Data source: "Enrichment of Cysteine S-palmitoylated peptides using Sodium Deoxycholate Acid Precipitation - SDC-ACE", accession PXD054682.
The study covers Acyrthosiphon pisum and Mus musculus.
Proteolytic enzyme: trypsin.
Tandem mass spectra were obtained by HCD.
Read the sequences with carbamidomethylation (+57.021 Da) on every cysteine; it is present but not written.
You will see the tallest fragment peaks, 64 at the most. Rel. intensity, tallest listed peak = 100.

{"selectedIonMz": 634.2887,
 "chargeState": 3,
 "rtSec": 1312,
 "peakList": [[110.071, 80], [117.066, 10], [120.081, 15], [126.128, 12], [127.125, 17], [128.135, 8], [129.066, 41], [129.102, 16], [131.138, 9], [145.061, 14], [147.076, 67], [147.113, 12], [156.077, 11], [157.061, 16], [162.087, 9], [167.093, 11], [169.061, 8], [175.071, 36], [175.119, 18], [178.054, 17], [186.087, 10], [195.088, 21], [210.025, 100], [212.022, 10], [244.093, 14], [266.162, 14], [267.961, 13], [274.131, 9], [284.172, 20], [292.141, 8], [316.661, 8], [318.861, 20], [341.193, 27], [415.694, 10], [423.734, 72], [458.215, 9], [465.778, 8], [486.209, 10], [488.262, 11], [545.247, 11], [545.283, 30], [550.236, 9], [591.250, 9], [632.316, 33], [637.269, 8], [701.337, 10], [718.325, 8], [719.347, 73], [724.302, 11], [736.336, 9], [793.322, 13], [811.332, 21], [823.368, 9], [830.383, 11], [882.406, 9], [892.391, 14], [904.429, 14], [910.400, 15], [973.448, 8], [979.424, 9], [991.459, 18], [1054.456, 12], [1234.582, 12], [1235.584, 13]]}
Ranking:
- SSSNGPHGSVSGQSSGFGHK (99%)
Mods: none
Molecular formula: C77H117N27O30
Calculated mass: 1899.8460 Da
Error: -0.9 ppm
Explained intensity: 62%
Bond coverage: 14 of 19
From protein: Hornerin (HRNR, Q86YZ3)
Residues: 685-704
Species: Homo sapiens
Cleavage: one end was not made by the enzyme
Stretches of unproven order: S3-H7
Peak labels: 110.071 imm(H), 719.347 y7, 147.076 a2, 175.071 b2, 632.316 y6, 545.283 y5, 341.193 y3, 811.332 b9, 195.088 internal-HG, 284.172 y2, 991.459 y10, 129.102 y1-H2O, 157.061 b2-H2O, 910.400 b10, 120.081 imm(F), 904.429 y9, 266.162 y2-H2O, 145.061 internal-GS, 892.391 b10-H2O, 244.093 b3-H2O, 1235.584 y13 M+1, 793.322 b9-H2O, 147.113 y1, 1234.582 y13, 1054.456 b12, 830.383 y8-NH3, 724.302 b8, 167.093 internal-HG-CO, 488.262 y4, 186.087 internal-GQ, 415.694 y8-NH3++, 117.066 internal-GS-CO, 701.337 y7-H2O, 979.424 b11-H2O, 882.406 a10, 973.448 y10-H2O, 292.141 internal-GPH, 316.661 y6++